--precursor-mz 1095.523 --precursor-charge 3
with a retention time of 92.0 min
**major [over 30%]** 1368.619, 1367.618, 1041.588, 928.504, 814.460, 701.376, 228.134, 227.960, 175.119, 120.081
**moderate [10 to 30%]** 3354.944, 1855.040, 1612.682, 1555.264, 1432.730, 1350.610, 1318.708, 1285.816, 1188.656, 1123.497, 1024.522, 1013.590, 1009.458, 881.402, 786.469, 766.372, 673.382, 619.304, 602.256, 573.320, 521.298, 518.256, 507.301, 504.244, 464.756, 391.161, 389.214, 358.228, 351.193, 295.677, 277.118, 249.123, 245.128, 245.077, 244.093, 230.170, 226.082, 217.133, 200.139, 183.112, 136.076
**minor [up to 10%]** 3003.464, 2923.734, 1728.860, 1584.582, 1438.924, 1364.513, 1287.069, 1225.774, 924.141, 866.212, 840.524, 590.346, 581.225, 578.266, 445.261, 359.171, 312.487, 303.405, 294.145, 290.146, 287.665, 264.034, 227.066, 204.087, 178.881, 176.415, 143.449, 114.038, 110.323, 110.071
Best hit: [+229.1629]-QSQQLNIFENIEDEPFNQDFTEVDR
Reliability: secure, 99%
Elemental formula: C140[13C]4H215N36[15N]O51
Calculated mass: 3283.5472 Da
Matched intensity: 64%
Bonds covered: 18 of 24
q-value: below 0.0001
From protein: Kismet, isoform C (kis, B7Z002)
Order not fixed by the main ion series: E9-E14, P15-F16
Assigned peaks: 175.119 -> y1, 290.146 -> y2, 389.214 -> y3, 518.256 -> y4, 619.304 -> y5, 766.372 -> y6, 881.402 -> y7, 1009.458 -> y8, 1123.497 -> y9, 1367.618 -> y11, 358.228 -> b1, 445.261 -> b2, 573.320 -> b3, 701.376 -> b4, 814.460 -> b5, 928.504 -> b6, 1041.588 -> b7, 1188.656 -> b8, 673.382 -> a4, 786.469 -> a5, 1013.590 -> a7, 200.139 -> LN-CO internal, 217.133 -> PF-CO internal, 226.082 -> EN-H2O internal, 227.066 -> ED-H2O internal, 228.134 -> LN internal, 244.093 -> EN internal, 245.077 -> ED internal, 245.128 -> PF internal, 249.123 -> FT internal, 277.118 -> FE internal, 359.171 -> PFN internal, 391.161 -> FEN internal, 504.244 -> NIFE internal, 602.256 -> PFNQD internal, 120.081 -> imm(F), 230.170 -> whole tag, 1368.619 -> y11+i

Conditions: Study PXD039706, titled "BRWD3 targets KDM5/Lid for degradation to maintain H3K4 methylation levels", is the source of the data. The material is from Drosophila melanogaster. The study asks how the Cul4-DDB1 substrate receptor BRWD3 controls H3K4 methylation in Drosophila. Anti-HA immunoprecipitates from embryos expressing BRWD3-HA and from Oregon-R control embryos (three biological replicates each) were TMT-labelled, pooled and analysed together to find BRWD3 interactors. Proteolysis was carried out with trypsin. These are HCD spectra acquired on Orbitrap Fusion.